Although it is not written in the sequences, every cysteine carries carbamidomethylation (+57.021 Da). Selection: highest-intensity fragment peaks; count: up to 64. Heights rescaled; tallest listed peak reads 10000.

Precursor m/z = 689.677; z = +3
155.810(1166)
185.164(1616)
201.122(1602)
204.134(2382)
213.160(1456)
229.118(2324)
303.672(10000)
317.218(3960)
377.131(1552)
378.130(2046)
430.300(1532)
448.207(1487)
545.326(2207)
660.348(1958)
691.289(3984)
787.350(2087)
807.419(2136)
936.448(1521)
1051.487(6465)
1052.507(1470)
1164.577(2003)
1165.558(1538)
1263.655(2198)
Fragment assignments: 204.134 [y2 +GK] | 317.218 [y3 +L] | 430.300 [y4 +L] | 545.326 [y5 +D] | 660.348 [y6 +D] | 807.419 [y7 +F] | 1051.487 [y9 +DE] | 1164.577 [y10 +L] | 1263.655 [y11 +V] | 377.131 [b3 +MMN] | 691.289 [b6 +VNT] | 787.350 [b7-NH3] | 185.164 [int. IV-CO] | 201.122 [int. LD-CO] | 213.160 [int. IV] | 229.118 [int. LD] | 378.130 [int. FDD]
First choice: MMNVNTIVLDEFDDLLGK (very high, 99%)
Observed mass: 2066.009 Da
Order not shown by the fragments: M1-N3, V4-T6, D10-E11, G17-K18

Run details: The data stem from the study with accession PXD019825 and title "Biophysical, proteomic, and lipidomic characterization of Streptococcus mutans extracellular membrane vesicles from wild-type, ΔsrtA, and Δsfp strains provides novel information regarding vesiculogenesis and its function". The biological source of the sample is Streptococcus mutans serotype C. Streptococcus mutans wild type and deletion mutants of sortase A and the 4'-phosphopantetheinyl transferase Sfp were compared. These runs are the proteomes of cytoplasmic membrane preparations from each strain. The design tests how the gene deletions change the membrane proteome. Sample details: material: cytoplasmic membrane; medium: Terleckyj defined medium; genotype: wild type. The digestion used trypsin. Acquisition instrument: Q Exactive HF.